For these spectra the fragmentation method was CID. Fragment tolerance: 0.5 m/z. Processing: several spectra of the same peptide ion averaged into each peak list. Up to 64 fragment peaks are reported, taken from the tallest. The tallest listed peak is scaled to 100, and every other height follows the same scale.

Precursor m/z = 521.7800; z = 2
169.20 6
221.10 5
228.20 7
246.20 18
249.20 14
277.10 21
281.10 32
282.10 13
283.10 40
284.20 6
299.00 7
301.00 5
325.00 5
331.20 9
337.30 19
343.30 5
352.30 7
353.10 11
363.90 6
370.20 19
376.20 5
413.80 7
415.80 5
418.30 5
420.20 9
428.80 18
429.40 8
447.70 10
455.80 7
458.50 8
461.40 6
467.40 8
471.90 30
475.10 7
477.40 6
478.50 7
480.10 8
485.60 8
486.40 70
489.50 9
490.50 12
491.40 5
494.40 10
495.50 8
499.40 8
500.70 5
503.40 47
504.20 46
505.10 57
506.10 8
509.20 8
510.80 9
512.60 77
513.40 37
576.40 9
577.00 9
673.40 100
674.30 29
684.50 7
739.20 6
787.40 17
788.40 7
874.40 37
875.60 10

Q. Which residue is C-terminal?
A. Lysine (K).

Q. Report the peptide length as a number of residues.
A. 11 residues in total.

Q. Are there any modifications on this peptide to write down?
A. None.

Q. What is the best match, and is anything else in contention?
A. APSNPSASIAK
Assignment confidence: 99%

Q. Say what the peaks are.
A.
- 673.40: y7
- 512.60: precursor-H2O++
- 486.40: y10++
- 874.40: y9
- 674.30: y7 isotope
- 337.30: y7++
- 370.20: b4
- 787.40: y8
- 353.10: b4-NH3
- 875.60: y9 isotope
- 489.50: y5
- 576.40: y6
- 331.20: y3
- 467.40: b5
- 788.40: y8 isotope
- 352.30: b4-H2O
- 228.20: a3
- 169.20: b2
- 418.30: y4

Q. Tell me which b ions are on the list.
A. b2, b4 and b5.